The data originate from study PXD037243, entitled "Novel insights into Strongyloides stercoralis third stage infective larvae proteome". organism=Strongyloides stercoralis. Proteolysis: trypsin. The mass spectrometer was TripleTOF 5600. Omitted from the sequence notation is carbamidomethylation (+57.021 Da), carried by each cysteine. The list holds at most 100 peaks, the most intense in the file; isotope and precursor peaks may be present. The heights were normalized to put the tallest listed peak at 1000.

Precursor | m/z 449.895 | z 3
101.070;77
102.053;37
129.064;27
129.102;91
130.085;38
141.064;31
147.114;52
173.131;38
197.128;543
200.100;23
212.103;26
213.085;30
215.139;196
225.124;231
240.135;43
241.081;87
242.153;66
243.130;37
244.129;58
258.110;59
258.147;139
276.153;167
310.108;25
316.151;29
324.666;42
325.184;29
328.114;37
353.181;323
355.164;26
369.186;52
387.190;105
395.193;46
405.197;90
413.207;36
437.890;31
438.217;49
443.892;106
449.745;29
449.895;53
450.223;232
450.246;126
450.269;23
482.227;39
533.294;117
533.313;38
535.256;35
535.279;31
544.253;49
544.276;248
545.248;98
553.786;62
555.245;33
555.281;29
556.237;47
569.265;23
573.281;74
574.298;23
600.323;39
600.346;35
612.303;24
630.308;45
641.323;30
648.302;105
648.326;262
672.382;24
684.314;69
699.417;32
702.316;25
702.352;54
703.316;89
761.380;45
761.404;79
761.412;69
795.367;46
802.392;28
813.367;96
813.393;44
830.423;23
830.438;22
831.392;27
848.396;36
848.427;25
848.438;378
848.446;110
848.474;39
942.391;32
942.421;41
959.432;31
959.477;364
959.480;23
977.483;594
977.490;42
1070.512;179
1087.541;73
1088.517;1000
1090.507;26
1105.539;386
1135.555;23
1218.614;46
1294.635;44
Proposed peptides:
#1 ELQESLDKEEK (confidence 0.99)
Theoretical neutral mass: 1346.6565 Da; Share of listed intensity explained: 61%; Backbone bonds with an ion: 10 of 10
What each peak is:
101.07	immonium Q
102.05	a1
129.10	y1-18
130.09	y1-17
147.11	y1
215.14	a2
225.12	b2-18
243.13	b2
244.13	internal-DK
258.11	internal-QE
258.15	y2-18
276.15	y2
316.15	y5-17^2+
324.67	y5^2+
353.18	b3-18
369.19	y9^3+
387.19	y3-18
405.20	y3
443.89	prec-18^3+
449.90	prec^3+
482.23	b4-18
533.29	y4
544.28	y9-18^2+
569.27	b5-18
630.31	y5-18
648.33	y5
761.40	y6
830.42	y7-18
848.44	y7
959.48	y8-18
977.48	y8
1087.54	y9-18
1088.52	y9-17
1105.54	y9
1218.61	y10